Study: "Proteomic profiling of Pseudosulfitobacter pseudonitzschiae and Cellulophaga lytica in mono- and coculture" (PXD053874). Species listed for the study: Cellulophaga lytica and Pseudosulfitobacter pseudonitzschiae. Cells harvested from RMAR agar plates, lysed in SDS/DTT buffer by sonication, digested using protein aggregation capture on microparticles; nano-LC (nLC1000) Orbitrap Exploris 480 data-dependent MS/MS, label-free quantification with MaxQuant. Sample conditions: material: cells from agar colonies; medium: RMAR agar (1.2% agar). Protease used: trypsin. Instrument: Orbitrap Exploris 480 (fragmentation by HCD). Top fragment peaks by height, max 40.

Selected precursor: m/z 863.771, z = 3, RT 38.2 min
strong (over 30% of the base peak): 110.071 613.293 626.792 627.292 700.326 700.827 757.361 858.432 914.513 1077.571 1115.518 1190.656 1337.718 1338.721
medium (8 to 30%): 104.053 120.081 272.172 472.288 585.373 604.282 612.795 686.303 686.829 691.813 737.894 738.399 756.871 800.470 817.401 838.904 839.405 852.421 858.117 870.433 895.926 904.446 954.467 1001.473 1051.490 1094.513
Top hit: RDENLELMNHFLYNNTLSIPR [0.99]
PTMs: none
Formula: C113H177N33O35S
Explained intensity: 69%
Cleavages seen: 11 of 20
From protein: Thioredoxin family protein (Celly_0898, F0RDI2)
Protein's organism: Cellulophaga lytica
Cleavage: one end was not made by the enzyme
Order taken from the database: R1-L7, N15-T16, S18-I19, P20-R21
Peak identities:
| m/z | ion |
|---|---|
| 104.053 | imm. M |
| 110.071 | imm. H |
| 120.081 | imm. F |
| 272.172 | y2+ |
| 472.288 | y4+ |
| 585.373 | y5+ |
| 626.792 | b10++ |
| 627.292 | b10++ isotope |
| 691.813 | b11-NH3++ |
| 700.326 | b11++ |
| 700.827 | b11++ isotope |
| 737.894 | y12++ |
| 738.399 | y12++ isotope |
| 756.871 | b12++ |
| 800.470 | y7+ |
| 852.421 | b7-H2O+ |
| 870.433 | b7+ |
| 914.513 | y8+ |
| 1001.473 | b8+ |
| 1077.571 | y9+ |
| 1094.513 | b18-NH3++ |
| 1115.518 | b9+ |
| 1190.656 | y10+ |
| 1337.718 | y11+ |
| 1338.721 | y11+ isotope |